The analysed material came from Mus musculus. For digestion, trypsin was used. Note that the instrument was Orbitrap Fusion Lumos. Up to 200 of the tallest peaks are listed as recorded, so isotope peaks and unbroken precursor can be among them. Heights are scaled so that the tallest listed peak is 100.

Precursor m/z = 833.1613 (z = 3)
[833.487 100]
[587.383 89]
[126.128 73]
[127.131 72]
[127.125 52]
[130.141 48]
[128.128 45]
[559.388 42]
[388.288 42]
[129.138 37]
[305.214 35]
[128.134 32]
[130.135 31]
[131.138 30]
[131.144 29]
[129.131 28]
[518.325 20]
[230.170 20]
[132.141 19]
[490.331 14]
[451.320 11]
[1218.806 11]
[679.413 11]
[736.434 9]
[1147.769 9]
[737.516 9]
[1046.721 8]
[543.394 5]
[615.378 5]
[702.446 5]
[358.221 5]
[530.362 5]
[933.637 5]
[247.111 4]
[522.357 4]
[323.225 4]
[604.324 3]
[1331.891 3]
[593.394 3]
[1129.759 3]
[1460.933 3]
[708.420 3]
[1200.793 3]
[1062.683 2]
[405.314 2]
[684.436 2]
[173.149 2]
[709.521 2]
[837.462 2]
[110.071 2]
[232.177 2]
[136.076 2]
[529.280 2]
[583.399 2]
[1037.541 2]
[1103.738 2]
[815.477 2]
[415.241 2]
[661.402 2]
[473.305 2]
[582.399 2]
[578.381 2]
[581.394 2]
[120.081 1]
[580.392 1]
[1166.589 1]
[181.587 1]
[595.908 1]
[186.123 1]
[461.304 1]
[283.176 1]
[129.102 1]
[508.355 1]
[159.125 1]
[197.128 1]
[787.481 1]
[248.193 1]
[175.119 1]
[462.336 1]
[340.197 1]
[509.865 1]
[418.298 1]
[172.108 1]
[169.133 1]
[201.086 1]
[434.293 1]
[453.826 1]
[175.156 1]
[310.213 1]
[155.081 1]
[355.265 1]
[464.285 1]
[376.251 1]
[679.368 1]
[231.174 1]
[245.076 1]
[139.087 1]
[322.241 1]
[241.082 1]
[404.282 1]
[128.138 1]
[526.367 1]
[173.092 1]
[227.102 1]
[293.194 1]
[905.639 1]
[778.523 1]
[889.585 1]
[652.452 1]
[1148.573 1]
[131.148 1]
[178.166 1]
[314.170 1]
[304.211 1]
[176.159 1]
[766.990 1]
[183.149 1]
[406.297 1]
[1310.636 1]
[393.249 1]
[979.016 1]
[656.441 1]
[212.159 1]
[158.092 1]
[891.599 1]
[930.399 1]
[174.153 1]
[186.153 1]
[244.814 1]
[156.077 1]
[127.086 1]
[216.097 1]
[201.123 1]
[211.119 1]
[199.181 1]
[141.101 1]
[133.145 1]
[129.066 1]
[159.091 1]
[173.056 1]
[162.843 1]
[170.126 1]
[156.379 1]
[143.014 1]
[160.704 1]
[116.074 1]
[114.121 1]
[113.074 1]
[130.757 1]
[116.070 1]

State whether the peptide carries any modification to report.
The answer is yes: a TMTpro tag on the N-terminus, a TMTpro tag on K1 and a TMTpro tag on K15.

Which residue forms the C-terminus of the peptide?
Lysine (K).

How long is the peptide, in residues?
Length: 15 residues.

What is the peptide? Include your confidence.
[TMTpro]-K[TMTpro]PVLTAIEAEEDAAK[TMTpro]
Probability correct: 0.99

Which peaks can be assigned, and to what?
reporter	126.128
reporter	127.125
reporter	127.131
reporter	128.128
reporter	128.134
reporter	128.138
reporter	129.131
reporter	129.138
reporter	130.135
reporter	130.141
reporter	131.138
reporter	131.144
reporter	131.148
reporter	132.141
reporter	133.145
cleaved tag	305.214
y1-NH3	434.293
y1	451.320
y2	522.357
y3	593.394
y4	708.420
a1	709.521
b1	737.516
y5	837.462
a3	905.639
b3	933.637
y7	1037.541
b4	1046.721
b5-H2O	1129.759
b5	1147.769
y8-H2O	1148.573
y8	1166.589
b6-H2O	1200.793
b6	1218.806
b7	1331.891
b8	1460.933

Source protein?
Isoform 2 of Protein sel-1 homolog 1 (Sel1l, Q9Z2G6-2), residues 108 to 122.

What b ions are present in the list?
b1, b3, b4, b5, b6, b7 and b8.